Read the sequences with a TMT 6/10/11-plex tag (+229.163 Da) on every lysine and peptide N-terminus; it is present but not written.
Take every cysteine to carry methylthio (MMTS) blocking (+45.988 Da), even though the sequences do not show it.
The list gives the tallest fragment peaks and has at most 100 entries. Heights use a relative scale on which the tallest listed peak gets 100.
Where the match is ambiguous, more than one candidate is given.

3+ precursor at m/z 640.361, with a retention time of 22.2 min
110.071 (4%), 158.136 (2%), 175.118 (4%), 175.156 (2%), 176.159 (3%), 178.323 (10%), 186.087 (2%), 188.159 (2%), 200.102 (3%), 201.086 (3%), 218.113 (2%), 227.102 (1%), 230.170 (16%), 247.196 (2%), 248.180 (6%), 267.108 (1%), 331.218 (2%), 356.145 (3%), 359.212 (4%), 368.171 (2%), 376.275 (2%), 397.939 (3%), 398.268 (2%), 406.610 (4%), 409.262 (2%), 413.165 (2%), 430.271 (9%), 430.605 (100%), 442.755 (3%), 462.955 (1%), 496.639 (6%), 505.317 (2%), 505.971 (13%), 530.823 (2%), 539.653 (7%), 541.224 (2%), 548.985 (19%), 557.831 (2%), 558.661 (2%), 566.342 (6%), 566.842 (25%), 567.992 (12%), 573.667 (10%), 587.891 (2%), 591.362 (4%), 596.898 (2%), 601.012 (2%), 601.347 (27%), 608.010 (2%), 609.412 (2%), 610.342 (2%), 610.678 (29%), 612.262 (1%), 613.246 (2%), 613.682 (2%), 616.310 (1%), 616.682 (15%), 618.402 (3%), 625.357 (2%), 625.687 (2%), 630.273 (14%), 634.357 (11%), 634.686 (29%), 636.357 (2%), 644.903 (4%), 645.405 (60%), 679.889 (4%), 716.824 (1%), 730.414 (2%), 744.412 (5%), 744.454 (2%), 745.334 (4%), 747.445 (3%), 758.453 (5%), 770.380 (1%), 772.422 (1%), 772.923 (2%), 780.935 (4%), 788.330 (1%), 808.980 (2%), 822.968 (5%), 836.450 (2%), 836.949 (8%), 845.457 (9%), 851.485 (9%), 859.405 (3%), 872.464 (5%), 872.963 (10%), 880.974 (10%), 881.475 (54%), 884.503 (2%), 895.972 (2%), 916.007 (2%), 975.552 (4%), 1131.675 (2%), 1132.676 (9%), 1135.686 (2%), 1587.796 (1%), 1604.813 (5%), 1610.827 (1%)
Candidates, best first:
#1 ETKKDPEEGQA, probability 0.99
Modifications: only the fixed ones; Elemental formula: C74[13C]12H142N17[15N]3O28; Share of listed intensity explained: 26%; Bonds covered: 8 of 10
Peaks accounted for: 645.405 b5++; 634.686 precursor-NH3+++; 230.170 tag ion; 630.273 y6; 634.357 precursor-H2O+++; 851.485 b9++; 758.453 b7++; 822.968 b8++; 359.212 b1; 780.935 y10++; 200.102 y2-H2O; 356.145 int(PEE); 201.086 y2-NH3; 772.923 y10-NH3++ isotope; 730.414 y9++; 541.224 int(PEEGQ); 587.891 b4++; 331.218 a1; 413.165 int(PEEG); 613.246 y6-NH3; 409.262 b3++; 218.113 y2; 772.422 y10-NH3++; 612.262 y6-H2O

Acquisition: This one is from Mus musculus. The sample: strain: C57BL/6J; material: quadriceps muscle; extract: TiO2 phosphopeptide enrichment (acetyl-lysine flow-through); sex: female; mixed groups: young, aged, aged + Corylin, pooled reference. The proteins underwent trypsin digestion. Instrument of acquisition: Orbitrap Fusion Lumos.